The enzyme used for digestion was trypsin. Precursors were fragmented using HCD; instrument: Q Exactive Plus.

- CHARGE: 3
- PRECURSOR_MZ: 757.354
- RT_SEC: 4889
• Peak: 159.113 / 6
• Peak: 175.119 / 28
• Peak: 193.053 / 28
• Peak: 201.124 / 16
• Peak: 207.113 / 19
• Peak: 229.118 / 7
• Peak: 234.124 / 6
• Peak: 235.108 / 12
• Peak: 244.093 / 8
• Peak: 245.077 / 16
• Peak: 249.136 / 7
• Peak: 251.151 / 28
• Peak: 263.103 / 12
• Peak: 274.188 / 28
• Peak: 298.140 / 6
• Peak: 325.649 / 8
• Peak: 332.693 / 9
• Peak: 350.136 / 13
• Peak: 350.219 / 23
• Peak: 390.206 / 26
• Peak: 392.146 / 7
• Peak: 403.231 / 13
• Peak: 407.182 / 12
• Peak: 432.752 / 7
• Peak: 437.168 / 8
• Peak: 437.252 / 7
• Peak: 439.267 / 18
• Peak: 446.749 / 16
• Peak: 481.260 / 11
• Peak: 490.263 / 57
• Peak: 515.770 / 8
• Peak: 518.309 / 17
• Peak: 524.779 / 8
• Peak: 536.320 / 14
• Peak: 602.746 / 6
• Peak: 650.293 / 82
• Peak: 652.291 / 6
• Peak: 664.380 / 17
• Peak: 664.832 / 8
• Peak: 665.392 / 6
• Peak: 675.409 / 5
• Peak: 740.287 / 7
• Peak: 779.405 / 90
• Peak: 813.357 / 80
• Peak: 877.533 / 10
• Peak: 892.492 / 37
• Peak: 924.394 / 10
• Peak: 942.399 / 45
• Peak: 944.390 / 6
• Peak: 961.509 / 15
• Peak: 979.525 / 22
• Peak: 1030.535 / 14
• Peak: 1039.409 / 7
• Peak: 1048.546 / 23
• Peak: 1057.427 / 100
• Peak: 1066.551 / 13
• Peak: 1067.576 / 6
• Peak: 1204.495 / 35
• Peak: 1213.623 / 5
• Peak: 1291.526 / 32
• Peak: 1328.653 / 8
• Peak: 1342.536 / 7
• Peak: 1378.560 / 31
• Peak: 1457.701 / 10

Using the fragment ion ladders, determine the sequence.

Precursor at m/z 757.354 and 3+, hence neutral mass 2269.040 Da.

Take water plus a proton (19.018) as the start and read the y series from the C-terminus:
y1 175.119: +156.101 = R
y2 274.188: +99.069 = V
y3 403.231: +129.043 = E
y4 490.263: +87.032 = S
y5 650.293: +160.030 = C(+57.02)
y6 813.357: +163.064 = Y
y7 942.399: +129.042 = E
y8 1057.427: +115.028 = D
y9 1204.495: +147.068 = F
y10 1291.526: +87.031 = S
y11 1378.560: +87.034 = S
From the final y ion to the full peptide (MH+): 891.49 = a gap of unknown composition

b ladder from the N-terminus, baseline proton = 1.007:
b2 251.151: +250.144 = a gap consistent with H + L/I
b3 350.219: +99.068 = V
b4 437.252: +87.033 = S
b5 536.320: +99.068 = V
b6 664.380: +128.060 = Q
b7 779.405: +115.025 = D
b8 892.492: +113.087 = L/I
b9 979.525: +87.033 = S
b10 1066.551: +87.026 = S
b11 1213.623: +147.072 = F
b12 1328.653: +115.030 = D
b13 1457.701: +129.048 = E

That gives [gap 250.144]VSVQDLSSFDEYC(+57.02)SEVR; these steps do not settle the rest. I and L are not distinguished.

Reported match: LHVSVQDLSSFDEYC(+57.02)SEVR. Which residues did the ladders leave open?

The gap of 250.144 is LH, calculated 250.143.
Total: 2269.032 Da calculated, 2269.040 Da from the precursor.

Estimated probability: 99%
Explained peaks: 175.119 -> y1+, 274.188 -> y2+, 403.231 -> y3+, 490.263 -> y4+, 650.293 -> y5+, 325.649 -> y5++, 813.357 -> y6+, 407.182 -> y6++, 942.399 -> y7+, 1057.427 -> y8+, 1204.495 -> y9+, 602.746 -> y9++, 1291.526 -> y10+, 1378.560 -> y11+, 251.151 -> b2+, 350.219 -> b3+, 437.252 -> b4+, 536.320 -> b5+, 664.380 -> b6+, 332.693 -> b6++, 779.405 -> b7+, 390.206 -> b7++, 892.492 -> b8+, 446.749 -> b8++, 979.525 -> b9+, 1066.551 -> b10+, 1213.623 -> b11+, 1328.653 -> b12+, 664.832 -> b12++, 1457.701 -> b13+, 924.394 -> y7-H2O+, 1039.409 -> y8-H2O+, 518.309 -> b5-H2O+, 961.509 -> b9-H2O+, 481.260 -> b9-H2O++, 1048.546 -> b10-H2O+, 524.779 -> b10-H2O++, 201.124 -> internal LS, 207.113 -> internal SF-CO, 229.118 -> internal DL, 235.108 -> internal SF, 244.093 -> internal QD, 245.077 -> internal DE, 263.103 -> internal FD, 350.136 -> internal SFD, 392.146 -> internal FDE, 437.168 -> internal SSFD